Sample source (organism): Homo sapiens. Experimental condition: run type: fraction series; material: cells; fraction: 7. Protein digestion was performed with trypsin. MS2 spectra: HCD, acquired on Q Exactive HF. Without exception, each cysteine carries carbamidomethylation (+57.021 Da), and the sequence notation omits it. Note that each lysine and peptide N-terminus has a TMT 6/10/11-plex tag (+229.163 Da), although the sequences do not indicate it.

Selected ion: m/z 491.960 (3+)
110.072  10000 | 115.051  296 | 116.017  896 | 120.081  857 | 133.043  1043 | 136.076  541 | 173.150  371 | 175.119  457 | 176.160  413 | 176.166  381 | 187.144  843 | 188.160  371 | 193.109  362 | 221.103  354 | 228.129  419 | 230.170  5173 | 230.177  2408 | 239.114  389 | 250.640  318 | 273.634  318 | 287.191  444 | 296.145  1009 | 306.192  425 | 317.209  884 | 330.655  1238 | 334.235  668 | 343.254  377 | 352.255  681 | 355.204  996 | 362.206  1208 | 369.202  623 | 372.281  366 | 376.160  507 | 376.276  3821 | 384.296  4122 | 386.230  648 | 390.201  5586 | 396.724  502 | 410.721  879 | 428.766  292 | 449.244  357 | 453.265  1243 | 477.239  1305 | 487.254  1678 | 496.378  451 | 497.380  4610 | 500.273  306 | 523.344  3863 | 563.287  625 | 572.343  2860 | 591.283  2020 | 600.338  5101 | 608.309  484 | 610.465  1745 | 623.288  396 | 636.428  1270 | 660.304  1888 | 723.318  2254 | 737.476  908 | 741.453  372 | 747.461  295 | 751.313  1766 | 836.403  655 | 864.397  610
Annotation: 376.276 = y1+, 523.344 = y2+, 636.428 = y3+, 737.476 = y4+, 390.201 = b1+, 487.254 = b2+, 600.338 = b3+, 369.202 = b4++, 428.766 = y5-H2O++, 410.721 = b5-H2O++, 362.206 = a1+, 572.343 = a3+, 221.103 = internal HT-H2O, 239.114 = internal HT, 110.072 = imm H, 120.081 = imm F, 133.043 = imm C(cam), 230.170 = intact tag
Assignment: CPLHTIFK (0.99)
PTMs: only the fixed ones; Molecular formula: C63[13C]8H114N14[15N]2O15S; Share of listed intensity explained: 52%; Cleavages seen: 7 of 7; Source protein: 6-phosphofructo-2-kinase/fructose-2,6-bisphosphatase 2 (PFKFB2, O60825); Position in protein: 415-422; Organism: Homo sapiens